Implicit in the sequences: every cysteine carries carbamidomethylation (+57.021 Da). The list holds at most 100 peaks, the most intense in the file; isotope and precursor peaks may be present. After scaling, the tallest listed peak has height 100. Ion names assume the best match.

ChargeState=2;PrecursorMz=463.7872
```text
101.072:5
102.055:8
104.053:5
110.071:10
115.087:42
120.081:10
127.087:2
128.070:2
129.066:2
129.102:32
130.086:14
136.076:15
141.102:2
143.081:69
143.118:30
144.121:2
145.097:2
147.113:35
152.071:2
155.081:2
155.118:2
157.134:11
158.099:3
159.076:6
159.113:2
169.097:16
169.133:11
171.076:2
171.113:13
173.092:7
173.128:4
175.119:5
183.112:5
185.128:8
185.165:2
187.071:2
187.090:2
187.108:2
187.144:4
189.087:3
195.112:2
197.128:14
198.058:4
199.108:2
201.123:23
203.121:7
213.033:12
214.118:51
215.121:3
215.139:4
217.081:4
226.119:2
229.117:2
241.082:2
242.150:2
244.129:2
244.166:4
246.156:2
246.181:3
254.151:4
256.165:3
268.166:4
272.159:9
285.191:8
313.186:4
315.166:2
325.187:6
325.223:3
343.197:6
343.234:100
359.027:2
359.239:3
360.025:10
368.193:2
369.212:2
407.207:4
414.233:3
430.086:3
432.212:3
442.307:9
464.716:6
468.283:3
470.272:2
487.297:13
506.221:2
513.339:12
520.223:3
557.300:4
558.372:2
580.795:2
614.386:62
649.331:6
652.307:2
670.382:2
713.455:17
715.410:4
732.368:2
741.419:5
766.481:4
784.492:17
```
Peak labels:
a2 115.09
y1-H2O 129.10
y1-NH3 130.09
b2 143.08
internal AV-CO 143.12
internal AV-CO isotope 144.12
internal TA-CO 145.10
y1 147.11
internal TA-H2O 155.08
internal VP-CO 169.13
internal AV 171.11
internal TA 173.09
internal VT-CO 173.13
internal VT-H2O 183.11
internal VP 197.13
internal VT 201.12
b3 214.12
b3 isotope 215.12
internal AAV 242.15
y2 246.18
internal AVT-H2O 254.15
internal AVP 268.17
internal AVT 272.16
a4 285.19
b4 313.19
y3-H2O 325.22
internal AAVT 343.20
y3 343.23
internal TAVP 369.21
b5 414.23
y4 442.31
y5 513.34
y6 614.39
y7 713.46
y8-H2O 766.48
y8 784.49
Peptide candidates: {"AAAVTAVPVK": "99%"}
Mods: none; Molecular formula: C42H75N11O12; Mass error: +0.2 ppm; Explained intensity: 69%; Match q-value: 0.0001; Taxon: Danio rerio; Neutral mass: 925.560 Da

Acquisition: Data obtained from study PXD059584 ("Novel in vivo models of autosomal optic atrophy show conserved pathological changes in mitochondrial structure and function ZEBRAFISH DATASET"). The sample comes from Danio rerio. Peptides were generated by digestion with trypsin. For these measurements the instrument was Q Exactive. Where isotope peaks gave a fragment's charge, it was converted to its singly charged m/z.